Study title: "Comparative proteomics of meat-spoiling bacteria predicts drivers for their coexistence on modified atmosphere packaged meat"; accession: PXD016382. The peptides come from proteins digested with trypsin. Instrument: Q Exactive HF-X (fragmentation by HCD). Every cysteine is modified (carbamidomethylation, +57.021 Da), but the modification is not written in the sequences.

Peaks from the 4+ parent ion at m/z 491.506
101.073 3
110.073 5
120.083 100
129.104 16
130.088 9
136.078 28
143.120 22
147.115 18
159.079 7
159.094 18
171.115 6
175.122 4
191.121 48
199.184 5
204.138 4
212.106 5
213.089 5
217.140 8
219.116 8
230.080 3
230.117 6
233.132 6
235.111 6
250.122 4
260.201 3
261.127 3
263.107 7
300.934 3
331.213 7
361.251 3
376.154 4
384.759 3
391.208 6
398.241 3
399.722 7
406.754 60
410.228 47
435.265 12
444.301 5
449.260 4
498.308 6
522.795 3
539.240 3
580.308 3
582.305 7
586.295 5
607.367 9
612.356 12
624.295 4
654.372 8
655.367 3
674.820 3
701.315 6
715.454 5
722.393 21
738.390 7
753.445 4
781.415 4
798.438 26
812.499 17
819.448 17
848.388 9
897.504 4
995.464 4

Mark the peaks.
imm. H 110.073, imm. F 120.083, y1-H2O 129.104, y1-NH3 130.088, y1 147.115, imm. W 159.094, a2 191.121, b2 219.116, y2 260.201, y3 361.251, y6-NH3^2 391.208, y6^2 399.722, y7^2 449.260, y4 498.308, y8^2 522.795, internal-WNHT 539.240, y9^2 580.308, y14^3 582.305, y5 612.356, y6-NH3 781.415, y6 798.438, y7 897.504

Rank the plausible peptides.
AFDNEKVDFVWNHTIK
Reliability: 0.99

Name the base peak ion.
What appears at m/z 120.083 is imm. F, namely the immonium ion of phenylalanine.